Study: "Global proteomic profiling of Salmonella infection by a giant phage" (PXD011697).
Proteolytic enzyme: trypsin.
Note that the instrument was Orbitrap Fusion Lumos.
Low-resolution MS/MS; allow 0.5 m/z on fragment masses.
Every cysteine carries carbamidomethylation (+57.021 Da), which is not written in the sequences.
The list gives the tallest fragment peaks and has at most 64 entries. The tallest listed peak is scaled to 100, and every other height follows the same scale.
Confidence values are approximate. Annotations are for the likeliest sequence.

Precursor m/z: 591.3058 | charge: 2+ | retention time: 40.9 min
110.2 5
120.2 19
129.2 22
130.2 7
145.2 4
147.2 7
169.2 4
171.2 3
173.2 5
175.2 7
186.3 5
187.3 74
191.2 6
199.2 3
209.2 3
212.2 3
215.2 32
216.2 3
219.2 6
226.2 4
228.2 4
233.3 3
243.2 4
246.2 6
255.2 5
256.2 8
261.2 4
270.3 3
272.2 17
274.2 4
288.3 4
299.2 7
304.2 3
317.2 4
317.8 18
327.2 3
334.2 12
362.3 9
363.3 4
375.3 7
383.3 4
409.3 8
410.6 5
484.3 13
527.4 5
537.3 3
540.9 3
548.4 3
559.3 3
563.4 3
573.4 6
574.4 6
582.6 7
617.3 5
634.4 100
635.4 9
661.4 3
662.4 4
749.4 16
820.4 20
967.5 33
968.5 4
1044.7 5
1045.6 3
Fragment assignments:
y5 634.4
a2 187.3
y8 967.5
b2 215.2
y7 820.4
F immonium 120.2
y5++ 317.8
y2 272.2
y6 749.4
y8++ 484.3
a3 334.2
b3 362.3
y5 M+1 635.4
y3 409.3
y6++ 375.3
y1 175.2
H immonium 110.2
y2-NH3 255.2
y8 M+1 968.5
y9++ 540.9
y4 537.3
b5 548.4
Best candidate: TLFADPQHPR, 99%
Mods: none
Chemical formula: C53H80N16O15
Mass error: -1.6 ppm
Share of listed intensity explained: 67%
Backbone bonds with an ion: 9 of 9
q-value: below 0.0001
Order taken from the database: none